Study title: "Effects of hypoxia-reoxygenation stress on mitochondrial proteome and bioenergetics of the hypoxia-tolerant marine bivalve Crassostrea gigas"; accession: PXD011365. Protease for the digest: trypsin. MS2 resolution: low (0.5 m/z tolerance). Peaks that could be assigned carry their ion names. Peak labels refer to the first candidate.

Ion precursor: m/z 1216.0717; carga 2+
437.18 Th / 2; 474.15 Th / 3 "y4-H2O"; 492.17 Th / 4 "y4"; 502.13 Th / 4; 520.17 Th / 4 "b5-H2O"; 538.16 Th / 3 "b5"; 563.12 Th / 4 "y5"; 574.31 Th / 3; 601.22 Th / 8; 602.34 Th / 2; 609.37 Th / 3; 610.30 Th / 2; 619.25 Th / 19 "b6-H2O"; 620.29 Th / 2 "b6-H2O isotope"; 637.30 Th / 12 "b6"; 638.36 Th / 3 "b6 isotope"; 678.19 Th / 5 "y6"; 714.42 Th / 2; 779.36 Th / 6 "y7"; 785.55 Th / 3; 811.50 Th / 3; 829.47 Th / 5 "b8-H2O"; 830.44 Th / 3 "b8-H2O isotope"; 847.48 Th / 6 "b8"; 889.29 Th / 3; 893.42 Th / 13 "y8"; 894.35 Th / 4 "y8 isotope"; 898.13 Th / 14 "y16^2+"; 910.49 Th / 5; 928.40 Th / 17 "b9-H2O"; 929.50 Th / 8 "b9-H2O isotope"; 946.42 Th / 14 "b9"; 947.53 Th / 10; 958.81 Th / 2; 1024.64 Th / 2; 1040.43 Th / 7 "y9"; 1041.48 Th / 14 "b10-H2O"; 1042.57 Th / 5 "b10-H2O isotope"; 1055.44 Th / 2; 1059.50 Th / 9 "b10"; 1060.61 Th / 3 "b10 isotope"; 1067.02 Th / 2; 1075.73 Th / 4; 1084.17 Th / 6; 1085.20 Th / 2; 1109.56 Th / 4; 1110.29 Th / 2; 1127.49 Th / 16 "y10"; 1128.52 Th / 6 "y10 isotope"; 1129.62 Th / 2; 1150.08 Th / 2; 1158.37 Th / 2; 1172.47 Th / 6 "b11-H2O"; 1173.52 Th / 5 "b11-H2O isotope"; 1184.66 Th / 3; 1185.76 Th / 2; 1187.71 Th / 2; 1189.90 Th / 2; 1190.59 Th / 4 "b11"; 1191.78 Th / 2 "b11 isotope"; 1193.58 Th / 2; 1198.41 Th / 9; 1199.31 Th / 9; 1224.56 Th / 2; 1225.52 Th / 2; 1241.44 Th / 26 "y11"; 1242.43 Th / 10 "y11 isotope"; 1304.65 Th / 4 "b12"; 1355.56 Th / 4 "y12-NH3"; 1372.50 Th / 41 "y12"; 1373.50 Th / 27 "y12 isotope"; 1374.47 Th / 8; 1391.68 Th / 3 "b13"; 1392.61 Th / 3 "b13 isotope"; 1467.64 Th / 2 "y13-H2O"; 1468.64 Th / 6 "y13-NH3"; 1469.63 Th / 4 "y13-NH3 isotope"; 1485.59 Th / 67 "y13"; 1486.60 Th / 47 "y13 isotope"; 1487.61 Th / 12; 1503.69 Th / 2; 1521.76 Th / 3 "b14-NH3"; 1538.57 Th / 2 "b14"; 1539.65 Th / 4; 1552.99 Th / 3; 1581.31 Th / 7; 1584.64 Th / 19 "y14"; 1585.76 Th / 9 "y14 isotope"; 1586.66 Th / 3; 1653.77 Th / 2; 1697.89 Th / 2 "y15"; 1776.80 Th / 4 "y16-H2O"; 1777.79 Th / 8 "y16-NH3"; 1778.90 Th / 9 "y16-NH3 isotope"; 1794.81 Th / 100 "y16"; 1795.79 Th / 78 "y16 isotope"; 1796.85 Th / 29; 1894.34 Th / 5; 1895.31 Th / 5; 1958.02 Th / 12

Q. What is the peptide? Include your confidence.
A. TYGTDVPLVLMNSFNTDADTEK
Certainty: secure, 99%

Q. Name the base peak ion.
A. Assignment for m/z 1794.81: y16, i.e. the last 16 residues (PLVLMNSFNTDADTEK), charge 1+.